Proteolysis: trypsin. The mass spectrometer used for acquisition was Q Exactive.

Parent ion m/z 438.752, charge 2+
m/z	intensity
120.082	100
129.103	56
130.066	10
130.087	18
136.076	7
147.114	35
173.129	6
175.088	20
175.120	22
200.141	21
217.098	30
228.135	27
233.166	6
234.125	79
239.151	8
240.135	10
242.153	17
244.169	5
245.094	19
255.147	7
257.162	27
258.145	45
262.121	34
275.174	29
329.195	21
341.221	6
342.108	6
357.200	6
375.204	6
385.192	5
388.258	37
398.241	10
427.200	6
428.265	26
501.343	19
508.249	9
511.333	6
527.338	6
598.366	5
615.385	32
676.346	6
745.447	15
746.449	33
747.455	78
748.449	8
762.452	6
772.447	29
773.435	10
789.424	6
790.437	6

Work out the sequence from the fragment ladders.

For the precursor at m/z 438.752 in charge state 2+, the neutral mass is 875.489 Da.

In the y series, reading runs from the C-terminus and begins at water plus a proton (19.018):
y1 147.114: +128.096 = K
y2 275.174: +128.060 = Q
y3 388.258: +113.084 = L/I
y4 501.343: +113.085 = L/I
y5 615.385: +114.042 = N
y6 762.452: +147.067 = F
From the final y ion to the full peptide (MH+): 114.04 = N

Result: NFNIIQK, 875.487 Da (calculated). Caveat: nothing in these steps tells L from I.

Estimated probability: 99%
Marked peaks: immonium F at 120.082; y1-H2O at 129.103; y1-NH3 at 130.087; y1 at 147.114; internal NI-CO at 200.141; internal NI at 228.135; a2 at 234.125; internal IQ at 242.153; b2-NH3 at 245.094; y2-H2O at 257.162; y2-NH3 at 258.145; b2 at 262.121; y2 at 275.174; internal NII at 341.221; internal FNI at 375.204; y3 at 388.258; y4 at 501.343; y5-NH3 at 598.366; y5 at 615.385; y6 at 762.452